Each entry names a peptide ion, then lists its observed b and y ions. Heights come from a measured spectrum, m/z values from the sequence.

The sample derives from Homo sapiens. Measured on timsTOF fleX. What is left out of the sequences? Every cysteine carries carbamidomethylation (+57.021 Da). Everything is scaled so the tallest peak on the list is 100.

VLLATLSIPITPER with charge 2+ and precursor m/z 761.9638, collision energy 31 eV
mz[213.160] = 24 <b2+>
mz[304.162] = 7 <y2+>
mz[326.244] = 22 <b3+>
mz[397.281] = 30 <b4+>
mz[401.214] = 20 <y3+>
mz[498.329] = 24 <b5+>
mz[502.262] = 14 <y4+>
mz[611.413] = 39 <b6+>
mz[615.346] = 12 <y5+>
mz[698.445] = 28 <b7+>
mz[712.399] = 100 <y6+>
mz[811.529] = 28 <b8+>
mz[825.483] = 54 <y7+>
mz[912.515] = 40 <y8+>
mz[1025.599] = 19 <y9+>
mz[1122.713] = 12 <b11+>
mz[1126.647] = 10 <y10+>
mz[1197.684] = 9 <y11+>

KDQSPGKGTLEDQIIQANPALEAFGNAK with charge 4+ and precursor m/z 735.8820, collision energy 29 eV
mz[166.600] = 6 <y3++>
mz[389.214] = 65 <y4+>
mz[450.233] = 43 <b9++>
mz[459.220] = 34 <b4+>
mz[509.272] = 93 <y10++>
mz[536.283] = 72 <y5+>
mz[556.273] = 33 <b5+>
mz[566.293] = 65 <y11++>
mz[571.296] = 85 <b11++>
mz[607.320] = 63 <y6+>
mz[628.810] = 57 <b12++>
mz[665.841] = 34 <y13++>
mz[692.839] = 59 <b13++>
mz[736.362] = 83 <y7+>
mz[741.389] = 43 <b7+>
mz[749.381] = 88 <b14++>
mz[798.410] = 62 <b8+>
mz[805.923] = 52 <b15++>
mz[849.446] = 82 <y8+>
mz[869.952] = 100 <b16++>
mz[905.471] = 46 <b17++>
mz[920.484] = 30 <y9+>
mz[962.492] = 52 <b18++>
mz[1012.542] = 36 <b10+>
mz[1017.536] = 54 <y10+>
mz[1046.537] = 54 <b20++>
mz[1103.079] = 29 <b21++>
mz[1131.579] = 35 <y11+>
mz[1141.585] = 27 <b11+>
mz[1202.616] = 27 <y12+>
mz[1256.612] = 42 <b12+>
mz[1330.675] = 33 <y13+>

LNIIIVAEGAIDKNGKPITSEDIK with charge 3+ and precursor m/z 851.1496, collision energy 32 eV
mz[260.197] = 42 <y2+>
mz[341.218] = 72 <b3+>
mz[454.302] = 27 <b4+>
mz[504.266] = 36 <y4+>
mz[567.386] = 55 <b5+>
mz[665.372] = 48 <y12++>
mz[666.455] = 43 <b6+>
mz[692.346] = 80 <y6+>
mz[737.492] = 52 <b7+>
mz[843.457] = 69 <y16++>
mz[866.535] = 28 <b8+>
mz[902.483] = 46 <y8+>
mz[907.978] = 61 <y17++>
mz[943.497] = 67 <y18++>
mz[1049.573] = 81 <y20++>
mz[1106.115] = 100 <y21++>
mz[1146.626] = 89 <b22++>
mz[1162.657] = 31 <y22++>

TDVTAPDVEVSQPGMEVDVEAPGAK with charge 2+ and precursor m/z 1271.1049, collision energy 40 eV
mz[316.150] = 76 <b3+>
mz[372.224] = 95 <y4+>
mz[443.261] = 84 <y5+>
mz[488.235] = 10 <b5+>
mz[572.304] = 66 <y6+>
mz[928.426] = 9 <b9+>
mz[1027.494] = 100 <b10+>
mz[1242.585] = 64 <b12+>
mz[1299.625] = 41 <y13+>
mz[1339.638] = 17 <b13+>
mz[1514.716] = 19 <y15+>